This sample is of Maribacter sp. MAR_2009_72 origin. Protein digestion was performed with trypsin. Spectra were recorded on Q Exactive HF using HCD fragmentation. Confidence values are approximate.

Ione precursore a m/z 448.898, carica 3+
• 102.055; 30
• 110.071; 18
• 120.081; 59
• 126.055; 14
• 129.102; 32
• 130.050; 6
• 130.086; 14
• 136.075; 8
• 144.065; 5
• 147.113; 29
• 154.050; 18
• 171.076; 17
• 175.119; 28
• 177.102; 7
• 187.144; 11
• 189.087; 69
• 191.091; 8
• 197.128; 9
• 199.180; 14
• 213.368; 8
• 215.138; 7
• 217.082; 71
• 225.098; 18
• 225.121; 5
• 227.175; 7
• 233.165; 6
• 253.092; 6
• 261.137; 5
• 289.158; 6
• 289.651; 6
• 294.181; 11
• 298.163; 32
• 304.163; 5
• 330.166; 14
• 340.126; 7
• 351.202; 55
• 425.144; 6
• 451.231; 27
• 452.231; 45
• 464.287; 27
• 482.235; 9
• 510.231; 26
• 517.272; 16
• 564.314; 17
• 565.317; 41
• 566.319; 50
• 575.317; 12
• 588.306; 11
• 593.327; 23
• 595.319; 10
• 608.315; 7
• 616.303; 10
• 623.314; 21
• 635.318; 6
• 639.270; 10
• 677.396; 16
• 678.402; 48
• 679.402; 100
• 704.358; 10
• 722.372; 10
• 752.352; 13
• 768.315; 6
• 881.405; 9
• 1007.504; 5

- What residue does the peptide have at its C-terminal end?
  Lysine [K].

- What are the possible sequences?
  ISHDGLEEIGFK
Chance of being right: 0.99

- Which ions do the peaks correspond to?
  - y1, 147.113
- y2, 294.181
- y3, 351.202
- y4, 464.287
- y5, 593.327
- y6, 722.372
- y9, 1007.504
- y11++, 616.303
- b5, 510.231
- b6, 623.314
- b7, 752.352
- b8, 881.405
- y1-H2O, 129.102
- y1-NH3, 130.086
- y5-H2O, 575.317
- y6-H2O, 704.358
- a5, 482.235
- a6, 595.319
- internal-SHD, 340.126
- imm. E, 102.055
- imm. H, 110.071
- imm. F, 120.081

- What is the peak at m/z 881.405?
  m/z 881.405: b8, the first 8 residues (ISHDGLEE), charge 1+.

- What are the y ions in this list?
  y1, y2, y3, y4, y5, y6, y9 and y11.

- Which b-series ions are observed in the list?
  b5, b6, b7 and b8.